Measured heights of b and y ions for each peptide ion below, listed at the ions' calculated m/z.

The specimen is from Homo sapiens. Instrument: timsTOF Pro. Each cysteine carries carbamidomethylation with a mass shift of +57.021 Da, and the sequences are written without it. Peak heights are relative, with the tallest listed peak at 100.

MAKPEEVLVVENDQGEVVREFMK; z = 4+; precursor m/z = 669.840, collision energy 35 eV
(840.406 100) <y14^2>
(790.872 69) <y13^2>
(889.941 58) <y15^2>
(669.330 53) <y11^2>
(726.351 53) <y12^2>
(1037.545 52) <y8>
(1225.650 49) <b11>
(393.197 48) <b7^2>
(791.893 47) <b14^2>
(686.318 46) <b6>
(908.502 33) <y7>
(557.275 32) <b5>
(785.386 31) <b7>
(428.233 31) <b4>
(1096.607 31) <b10>
(997.539 30) <b9>
(710.365 29) <y5>
(1094.566 28) <y9>
(898.470 16) <b8>

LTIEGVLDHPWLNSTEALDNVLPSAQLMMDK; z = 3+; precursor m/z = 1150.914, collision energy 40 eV
(1159.587 100) <b21^2>
(1110.053 67) <b20^2>
(393.180 66) <y3>
(995.518 63) <b18^2>
(938.976 56) <b17^2>
(1346.681 48) <y12>
(1020.485 39) <y9>
(1461.708 38) <y13>
(1407.719 36) <b26^2>
(1216.129 35) <b22^2>
(765.363 35) <y6>
(903.457 32) <b16^2>
(923.432 30) <y8>
(1133.569 24) <y10>

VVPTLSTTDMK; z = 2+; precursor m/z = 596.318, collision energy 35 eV
(682.308 100) <y6>
(393.180 85) <y3>
(278.153 75) <y2>
(993.492 74) <y9>
(896.439 67) <y8>
(494.228 59) <y4>
(595.276 58) <y5>
(795.392 25) <y7>

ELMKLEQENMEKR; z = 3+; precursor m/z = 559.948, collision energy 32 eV
(1063.484 100) <y8>
(677.340 81) <y5>
(1304.663 76) <y10>
(652.835 71) <y10^2>
(432.257 54) <y3>
(806.383 43) <y6>
(934.441 40) <y7>
(1176.568 32) <y9>
(303.214 19) <y2>
(774.897 17) <y12^2>
(563.297 16) <y4>

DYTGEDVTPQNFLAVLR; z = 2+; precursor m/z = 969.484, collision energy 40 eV
(458.309 100) <y4>
(1158.663 85) <y10>
(681.236 83) <b6>
(881.352 83) <b8>
(780.305 71) <b7>
(1057.615 70) <y9>
(1257.731 41) <y11>
(437.167 33) <b4>
(571.393 31) <y5>
(566.209 29) <b5>
(718.461 27) <y6>
(380.145 15) <b3>
(1372.758 15) <y12>

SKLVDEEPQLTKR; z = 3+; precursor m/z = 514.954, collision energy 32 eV
(371.732 100) <y6^2>
(620.825 46) <b11^2>
(742.457 43) <y6>
(404.262 43) <y3>
(428.287 29) <b4>
(436.253 28) <y7^2>
(543.314 24) <b5>
(672.356 23) <b6>
(303.214 22) <y2>
(871.500 19) <y7>
(329.218 18) <b3>
(645.404 18) <y5>
(1000.542 13) <y8>
(517.346 9) <y4>
(801.399 3) <b7>
(1115.569 3) <y9>

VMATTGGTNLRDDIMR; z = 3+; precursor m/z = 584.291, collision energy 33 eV
(760.878 100) <y14^2>
(624.312 94) <y11^2>
(725.359 65) <y13^2>
(826.398 65) <y15^2>
(567.290 49) <y9^2>
(649.297 39) <y5>
(534.270 37) <y4>
(595.801 34) <y10^2>
(674.836 31) <y12^2>
(666.814 26) <b13^2>
(1032.526 26) <y8>
(805.398 23) <y6>
(302.153 21) <b3>
(1332.621 20) <b13>
(419.243 17) <y3>
(609.301 14) <b12^2>
(504.249 9) <b5>

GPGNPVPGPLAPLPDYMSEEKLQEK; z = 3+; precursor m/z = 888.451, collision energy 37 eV
(522.267 100) <b6>
(1121.077 81) <y20^2>
(1071.543 68) <y19^2>
(517.298 67) <y4>
(326.146 65) <b4>
(853.919 63) <y14^2>
(452.243 58) <y7^2>
(495.759 56) <y8^2>
(642.811 54) <y10^2>
(1496.694 49) <y12>
(676.341 38) <b8>
(1167.652 38) <b13>
(748.851 33) <y12^2>
(1169.604 22) <y21^2>
(886.478 19) <b10>
(957.515 15) <b11>
(1121.551 9) <y9>
(889.438 6) <y15^2>

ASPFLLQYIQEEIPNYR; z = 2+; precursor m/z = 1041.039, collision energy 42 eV
(549.278 100) <y4>
(920.447 51) <y7>
(516.282 50) <b5>
(403.198 45) <b4>
(791.405 44) <y6>
(338.182 43) <y2>
(757.424 40) <b7>
(629.366 34) <b6>
(1033.572 34) <b9>
(1419.715 31) <b12>
(662.362 28) <y5>
(1452.712 27) <y11>
(920.488 24) <b8>
(1324.653 22) <y10>
(1048.506 19) <y8>
(452.225 19) <y3>
(1678.880 16) <y13>

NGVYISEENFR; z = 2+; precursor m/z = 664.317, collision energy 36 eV
(547.287 100) <b5>
(781.348 94) <y6>
(634.320 93) <b6>
(271.140 90) <b3>
(694.315 88) <y5>
(894.432 78) <y7>
(1156.563 68) <y9>
(434.203 65) <b4>
(565.273 58) <y4>
(1057.495 56) <y8>

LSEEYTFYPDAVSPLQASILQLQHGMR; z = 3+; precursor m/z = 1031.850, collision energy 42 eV
(1031.049 100) <y19^2>
(330.166 74) <b3>
(1318.171 58) <y23^2>
(628.298 56) <y5>
(622.272 52) <b5>
(1112.581 43) <y20^2>
(723.320 43) <b6>
(925.009 38) <y17^2>
(1382.692 31) <y24^2>
(870.388 28) <b7>
(1316.568 28) <b11>
(500.240 24) <y4>
(1253.678 16) <y11>
(1033.451 13) <b8>

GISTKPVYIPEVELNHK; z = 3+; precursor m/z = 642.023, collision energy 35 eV
(539.798 100) <y9^2>
(483.256 89) <y8^2>
(965.505 88) <y8>
(284.172 75) <y2>
(739.410 60) <y6>
(511.299 59) <y4>
(683.409 58) <b7>
(640.341 55) <y5>
(959.556 54) <b9>
(846.472 52) <b8>
(398.215 46) <y3>
(868.452 28) <y7>